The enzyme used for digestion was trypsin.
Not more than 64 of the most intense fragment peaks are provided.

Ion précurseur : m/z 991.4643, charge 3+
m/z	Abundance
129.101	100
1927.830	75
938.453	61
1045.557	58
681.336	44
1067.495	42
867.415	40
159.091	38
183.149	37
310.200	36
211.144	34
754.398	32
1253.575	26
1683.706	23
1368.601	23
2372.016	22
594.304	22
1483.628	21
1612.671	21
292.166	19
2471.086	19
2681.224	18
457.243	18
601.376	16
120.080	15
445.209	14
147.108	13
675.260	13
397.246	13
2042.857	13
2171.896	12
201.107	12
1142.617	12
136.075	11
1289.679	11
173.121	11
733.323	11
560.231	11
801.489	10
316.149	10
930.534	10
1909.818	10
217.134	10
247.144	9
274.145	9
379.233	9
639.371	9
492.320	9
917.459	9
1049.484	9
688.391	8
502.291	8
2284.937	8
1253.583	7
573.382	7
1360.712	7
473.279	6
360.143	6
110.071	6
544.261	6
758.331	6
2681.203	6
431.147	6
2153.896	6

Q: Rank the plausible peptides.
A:
- KYPIVSIEDPFAEDDWEAWSHFYK (confident)

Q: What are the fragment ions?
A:
457.243	y3
594.304	y4
681.336	y5
867.415	y6
938.453	y7
1067.495	y8
1253.575	y9
1368.601	y10
1483.628	y11
1612.671	y12
1683.706	y13
1927.830	y15
2042.857	y16
2171.896	y17
2372.016	y19
2471.086	y20
2681.224	y22
292.166	b2
601.376	b5
801.489	b7
930.534	b8
1045.557	b9
1142.617	b10
1289.679	b11
1360.712	b12
129.101	y1-18
1049.484	y8-18
1909.818	y15-18
2153.896	y17-18
183.149	int. PI-28
211.144	int. PI
397.246	int. PIVS
445.209	int. PFAE
473.279	int. YPIV
560.231	int. PFAED
639.371	int. PIVSIE
675.260	int. PFAEDD
110.071	H immonium
120.080	F immonium
136.075	Y immonium
159.091	W immonium

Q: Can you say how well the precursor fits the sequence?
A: The deviation from the calculated m/z of 991.4641 is +0.2 ppm.

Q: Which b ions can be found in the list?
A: b2, b5, b7, b8, b9, b10, b11 and b12.

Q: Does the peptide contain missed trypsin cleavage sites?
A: After K1; 1 in total.

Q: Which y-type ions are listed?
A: y3, y4, y5, y6, y7, y8, y9, y10, y11, y12, y13, y15, y16, y17, y19, y20 and y22.